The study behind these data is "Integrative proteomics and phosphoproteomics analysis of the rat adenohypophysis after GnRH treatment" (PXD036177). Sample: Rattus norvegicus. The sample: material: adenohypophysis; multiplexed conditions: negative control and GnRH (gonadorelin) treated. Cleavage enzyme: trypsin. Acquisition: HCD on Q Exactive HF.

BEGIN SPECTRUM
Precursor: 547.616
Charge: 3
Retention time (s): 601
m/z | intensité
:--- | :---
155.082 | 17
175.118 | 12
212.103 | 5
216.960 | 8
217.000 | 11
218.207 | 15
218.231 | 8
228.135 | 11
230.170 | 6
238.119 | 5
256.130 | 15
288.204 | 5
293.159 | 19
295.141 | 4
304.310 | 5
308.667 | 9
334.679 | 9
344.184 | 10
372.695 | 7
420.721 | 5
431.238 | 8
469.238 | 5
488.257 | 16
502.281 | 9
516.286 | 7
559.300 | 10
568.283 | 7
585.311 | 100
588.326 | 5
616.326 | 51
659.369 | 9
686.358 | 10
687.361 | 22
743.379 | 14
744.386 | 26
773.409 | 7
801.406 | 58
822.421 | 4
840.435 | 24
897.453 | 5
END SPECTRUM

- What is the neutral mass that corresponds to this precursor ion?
  1639.826 Da, where the mass equals 3 times (m/z − 1.00728).

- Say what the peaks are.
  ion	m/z
internal GP	155.08
y1	175.12
internal GGP	212.10
intact tag	230.17
internal PGT-H2O	238.12
internal PGT	256.13
y6^2+	293.16
y7-H2O^2+	334.68
y9^2+	420.72
y5	488.26
b4	502.28
b5	559.30
y6-NH3	568.28
y6	585.31
a6	588.33
b6	616.33
a7	659.37
y7	686.36
b7	687.36
y8	743.38
b8	744.39
a9	773.41
b9	801.41
y9-H2O	822.42
y9	840.44
y10	897.45

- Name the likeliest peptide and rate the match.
  (tmt)-GSGAGGAGGPGTPGGAQR [99%]

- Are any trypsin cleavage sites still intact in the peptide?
  It has none.